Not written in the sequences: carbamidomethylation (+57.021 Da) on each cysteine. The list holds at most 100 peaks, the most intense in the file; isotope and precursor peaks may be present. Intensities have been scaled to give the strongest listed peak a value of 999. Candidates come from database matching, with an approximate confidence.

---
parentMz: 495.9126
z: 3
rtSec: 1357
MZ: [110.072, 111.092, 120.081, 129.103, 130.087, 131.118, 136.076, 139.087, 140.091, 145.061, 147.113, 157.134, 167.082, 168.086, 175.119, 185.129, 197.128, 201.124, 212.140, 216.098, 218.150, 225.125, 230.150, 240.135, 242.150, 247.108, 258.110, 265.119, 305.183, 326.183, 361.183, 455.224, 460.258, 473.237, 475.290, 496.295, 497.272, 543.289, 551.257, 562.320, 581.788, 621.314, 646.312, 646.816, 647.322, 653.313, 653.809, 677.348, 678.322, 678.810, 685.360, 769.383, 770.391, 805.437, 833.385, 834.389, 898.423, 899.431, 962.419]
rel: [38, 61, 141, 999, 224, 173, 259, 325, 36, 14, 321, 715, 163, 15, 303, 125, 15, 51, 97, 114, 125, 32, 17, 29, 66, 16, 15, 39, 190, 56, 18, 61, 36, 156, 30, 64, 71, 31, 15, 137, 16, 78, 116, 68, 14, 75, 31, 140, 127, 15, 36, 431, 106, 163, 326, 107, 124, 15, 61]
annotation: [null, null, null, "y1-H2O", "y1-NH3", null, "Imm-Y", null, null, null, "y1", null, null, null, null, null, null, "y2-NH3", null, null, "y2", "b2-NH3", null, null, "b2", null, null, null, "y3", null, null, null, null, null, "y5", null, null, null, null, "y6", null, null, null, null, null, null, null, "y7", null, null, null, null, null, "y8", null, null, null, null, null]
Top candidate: IQEYM[Oxidation]KDSGISAK
Probability: 99%
Modifications: oxidation on M5; Backbone bonds with an ion: 8 of 12; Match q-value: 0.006; Protein: Stress-induced protein sti1 (LMXM_08_1110, E9AMI1); Precursor neutral mass: 1484.716 Da; Residues the ladder does not order: I1-Q2, E3-M5, G9-I10

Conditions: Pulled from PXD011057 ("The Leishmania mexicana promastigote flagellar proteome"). This one is from Leishmania mexicana MHOM/GT/2001/U1103. Calcium shock and shearing, sucrose gradient centrifugation, 1% octylglucoside soluble/insoluble split; SDS-PAGE lanes cut into eight gel slices, TCEP/iodoacetamide, PNGase F deglycosylation, trypsin digestion, C18 desalting; Ultimate 3000 RSLCnano coupled to Q Exactive Orbitrap. Sample conditions: run type: fraction series; time: promastigote stage; material: deflagellated cell bodies; extract: detergent-soluble (1% octylglucoside supernatant); fraction: gel slice 3. Proteins were digested with trypsin. Spectrometer: Q Exactive.